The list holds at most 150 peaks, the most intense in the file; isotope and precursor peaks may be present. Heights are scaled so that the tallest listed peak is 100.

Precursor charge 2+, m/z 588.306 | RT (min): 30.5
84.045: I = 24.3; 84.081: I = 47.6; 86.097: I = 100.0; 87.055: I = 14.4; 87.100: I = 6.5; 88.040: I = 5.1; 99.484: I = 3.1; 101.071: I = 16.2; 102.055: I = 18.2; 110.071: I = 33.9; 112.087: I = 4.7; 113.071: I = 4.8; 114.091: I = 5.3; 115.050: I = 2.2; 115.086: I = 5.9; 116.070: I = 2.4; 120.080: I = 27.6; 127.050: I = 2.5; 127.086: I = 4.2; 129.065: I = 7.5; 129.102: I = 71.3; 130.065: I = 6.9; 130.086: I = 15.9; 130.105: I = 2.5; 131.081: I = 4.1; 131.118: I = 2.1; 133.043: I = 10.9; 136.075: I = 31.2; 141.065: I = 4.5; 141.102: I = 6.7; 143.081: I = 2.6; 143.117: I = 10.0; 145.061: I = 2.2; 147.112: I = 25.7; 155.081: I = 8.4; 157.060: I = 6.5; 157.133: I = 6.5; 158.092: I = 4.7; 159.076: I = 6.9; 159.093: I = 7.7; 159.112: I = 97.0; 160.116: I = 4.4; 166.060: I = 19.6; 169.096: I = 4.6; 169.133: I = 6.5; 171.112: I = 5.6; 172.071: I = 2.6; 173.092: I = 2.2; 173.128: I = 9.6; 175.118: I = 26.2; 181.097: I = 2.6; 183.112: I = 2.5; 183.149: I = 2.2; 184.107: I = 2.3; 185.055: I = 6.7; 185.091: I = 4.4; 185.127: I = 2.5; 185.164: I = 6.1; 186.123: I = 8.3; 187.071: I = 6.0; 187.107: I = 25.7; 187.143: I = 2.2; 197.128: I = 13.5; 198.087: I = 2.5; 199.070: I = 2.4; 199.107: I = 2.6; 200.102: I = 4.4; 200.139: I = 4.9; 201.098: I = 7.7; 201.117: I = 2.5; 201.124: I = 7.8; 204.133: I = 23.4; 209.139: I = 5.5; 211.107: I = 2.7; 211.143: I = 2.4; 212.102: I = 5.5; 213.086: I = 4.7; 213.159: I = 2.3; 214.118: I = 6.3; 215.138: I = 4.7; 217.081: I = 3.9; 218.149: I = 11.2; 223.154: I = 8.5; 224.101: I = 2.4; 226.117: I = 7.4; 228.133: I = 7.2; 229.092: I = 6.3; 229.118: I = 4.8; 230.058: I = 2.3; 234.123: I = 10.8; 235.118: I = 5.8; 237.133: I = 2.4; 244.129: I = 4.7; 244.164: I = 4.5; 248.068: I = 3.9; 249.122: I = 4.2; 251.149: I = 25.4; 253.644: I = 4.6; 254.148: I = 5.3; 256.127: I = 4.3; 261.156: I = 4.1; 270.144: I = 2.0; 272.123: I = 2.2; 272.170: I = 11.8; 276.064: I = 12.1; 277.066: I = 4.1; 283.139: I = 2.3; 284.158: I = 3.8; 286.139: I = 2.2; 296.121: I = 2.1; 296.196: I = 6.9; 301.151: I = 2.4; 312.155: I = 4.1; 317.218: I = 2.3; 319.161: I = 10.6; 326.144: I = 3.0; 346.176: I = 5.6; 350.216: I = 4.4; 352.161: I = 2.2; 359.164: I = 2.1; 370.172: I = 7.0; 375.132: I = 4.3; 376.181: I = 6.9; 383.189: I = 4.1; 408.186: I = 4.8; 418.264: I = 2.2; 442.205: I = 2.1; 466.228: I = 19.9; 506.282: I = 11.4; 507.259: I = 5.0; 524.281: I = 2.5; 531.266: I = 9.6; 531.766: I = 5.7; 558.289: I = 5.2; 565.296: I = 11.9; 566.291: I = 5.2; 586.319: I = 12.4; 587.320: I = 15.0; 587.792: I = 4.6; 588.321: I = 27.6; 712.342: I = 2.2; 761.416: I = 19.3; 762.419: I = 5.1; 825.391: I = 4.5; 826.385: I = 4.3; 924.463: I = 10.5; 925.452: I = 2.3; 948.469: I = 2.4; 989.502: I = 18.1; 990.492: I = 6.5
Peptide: SVGGNPVVFD(cam)K
Reliability: leaning, 75%
Other contenders: something else, doubtful, 25%
Observed mass: 1174.597 Da
Labelled peaks: y1 147.112, y2 319.161, y3 466.228, y4 565.296, y6 761.416, y9 989.502, b2 187.107, b3 244.129, b4 301.151, y1-H2O 129.102, y1-NH3 130.086, b2-H2O 169.096, b3-H2O 226.117, b4-H2O 283.139, a2 159.112, internal VGG 214.118, internal GGN 229.092, internal PVV 296.196, internal GGNP 326.144, Imm-K-NH3 84.081, Imm-N 87.055, Imm-F 120.080, y1-H2O M+1 130.105, a2 M+1 160.116, y6 M+1 762.419

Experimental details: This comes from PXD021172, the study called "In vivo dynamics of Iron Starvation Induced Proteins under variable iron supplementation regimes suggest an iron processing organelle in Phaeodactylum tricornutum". Species of origin: Phaeodactylum tricornutum. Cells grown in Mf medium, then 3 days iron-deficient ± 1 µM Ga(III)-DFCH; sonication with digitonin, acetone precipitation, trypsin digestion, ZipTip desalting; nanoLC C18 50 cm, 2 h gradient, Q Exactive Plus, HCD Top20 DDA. Conditions of this sample: material: cells. The digesting enzyme was trypsin. MS/MS acquired on Q Exactive Plus.